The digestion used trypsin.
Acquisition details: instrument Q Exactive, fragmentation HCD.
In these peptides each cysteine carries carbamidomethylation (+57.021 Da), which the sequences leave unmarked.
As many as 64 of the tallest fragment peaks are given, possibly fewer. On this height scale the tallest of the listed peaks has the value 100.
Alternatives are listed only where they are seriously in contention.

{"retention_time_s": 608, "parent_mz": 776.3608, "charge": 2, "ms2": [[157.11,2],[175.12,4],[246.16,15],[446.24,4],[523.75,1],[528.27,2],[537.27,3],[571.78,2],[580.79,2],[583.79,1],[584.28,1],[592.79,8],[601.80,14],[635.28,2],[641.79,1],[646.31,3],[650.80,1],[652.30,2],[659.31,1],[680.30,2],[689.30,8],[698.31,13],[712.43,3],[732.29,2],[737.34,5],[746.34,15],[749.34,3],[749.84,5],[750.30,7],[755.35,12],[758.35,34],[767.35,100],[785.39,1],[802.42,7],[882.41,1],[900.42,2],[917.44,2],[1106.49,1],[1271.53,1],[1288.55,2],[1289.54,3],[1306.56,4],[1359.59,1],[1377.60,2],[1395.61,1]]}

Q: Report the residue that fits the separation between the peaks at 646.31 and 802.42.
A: For a gap of 156.11, the match is arginine (R), with residue mass 156.10.

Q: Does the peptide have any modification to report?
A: Modifications to report: none.

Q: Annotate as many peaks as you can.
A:
157.11  y1-H2O
175.12  y1
246.16  y2
446.24  y4
528.27  y9-H2O^2+
537.27  y9^2+
592.79  y10-H2O^2+
601.80  y10^2+
635.28  b5
646.31  y6
650.80  y11-NH3^2+
659.31  y11^2+
680.30  b12-H2O^2+
689.30  b12^2+
732.29  b6-H2O
750.30  b6
767.35  parent-H2O^2+
785.39  y7-NH3
802.42  y7
900.42  y8-NH3
917.44  y8
1106.49  b9
1288.55  b11-H2O
1289.54  b11-NH3
1306.56  b11
1359.59  b12-H2O
1377.60  b12

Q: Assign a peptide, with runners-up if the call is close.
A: YADERDRAEAEAR
Confidence: 99%

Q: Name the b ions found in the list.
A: b5, b6, b9, b11 and b12.

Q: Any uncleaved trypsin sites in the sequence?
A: Missed sites: 2, after R5 and R7.

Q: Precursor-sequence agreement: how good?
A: Theoretical m/z 776.3609; mass error -0.2 ppm.